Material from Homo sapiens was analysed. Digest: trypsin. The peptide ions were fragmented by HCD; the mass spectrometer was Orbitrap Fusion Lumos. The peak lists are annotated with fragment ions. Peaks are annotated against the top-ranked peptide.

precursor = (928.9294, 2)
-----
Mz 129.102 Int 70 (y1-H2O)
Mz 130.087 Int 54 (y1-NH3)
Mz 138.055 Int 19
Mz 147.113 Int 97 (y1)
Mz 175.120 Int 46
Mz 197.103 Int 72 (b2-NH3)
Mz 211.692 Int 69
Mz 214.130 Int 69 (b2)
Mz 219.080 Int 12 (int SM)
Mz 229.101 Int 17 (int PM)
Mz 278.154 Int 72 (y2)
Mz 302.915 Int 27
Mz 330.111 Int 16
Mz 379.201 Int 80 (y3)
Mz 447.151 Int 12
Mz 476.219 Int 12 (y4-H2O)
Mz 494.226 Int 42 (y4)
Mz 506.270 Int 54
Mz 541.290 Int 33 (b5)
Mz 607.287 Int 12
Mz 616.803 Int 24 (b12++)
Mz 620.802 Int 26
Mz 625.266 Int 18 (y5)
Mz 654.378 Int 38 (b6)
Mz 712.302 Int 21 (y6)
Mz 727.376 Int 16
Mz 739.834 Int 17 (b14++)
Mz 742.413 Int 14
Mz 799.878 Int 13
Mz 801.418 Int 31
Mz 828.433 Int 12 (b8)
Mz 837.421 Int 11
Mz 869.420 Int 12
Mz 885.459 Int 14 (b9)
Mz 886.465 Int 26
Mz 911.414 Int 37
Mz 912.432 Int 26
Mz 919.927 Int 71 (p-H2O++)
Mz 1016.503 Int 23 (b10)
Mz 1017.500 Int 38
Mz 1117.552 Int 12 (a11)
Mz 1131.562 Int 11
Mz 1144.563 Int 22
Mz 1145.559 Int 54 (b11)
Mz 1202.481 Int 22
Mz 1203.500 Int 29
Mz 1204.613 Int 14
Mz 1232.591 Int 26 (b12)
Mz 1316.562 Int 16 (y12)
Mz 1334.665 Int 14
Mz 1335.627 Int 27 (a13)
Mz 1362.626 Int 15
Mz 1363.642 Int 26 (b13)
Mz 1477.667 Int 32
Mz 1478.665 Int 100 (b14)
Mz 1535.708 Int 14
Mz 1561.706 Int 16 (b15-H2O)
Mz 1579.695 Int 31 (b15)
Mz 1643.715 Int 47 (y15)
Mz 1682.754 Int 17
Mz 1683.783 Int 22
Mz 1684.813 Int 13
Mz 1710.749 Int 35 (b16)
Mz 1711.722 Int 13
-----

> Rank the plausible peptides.
1. GRPMVISSGMQ(+0.98)SMDTMK [good, 95%]

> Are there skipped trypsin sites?
The peptide contains none.

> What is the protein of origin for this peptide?
N-acetylneuraminate-9-phosphate synthase (NANS, Q9NR45), residues 150 to 166.

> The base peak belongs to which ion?
The ion b14 gives the peak at m/z 1478.665; it corresponds to the first 14 residues (GRPMVISSGMQSMD), charge 1+.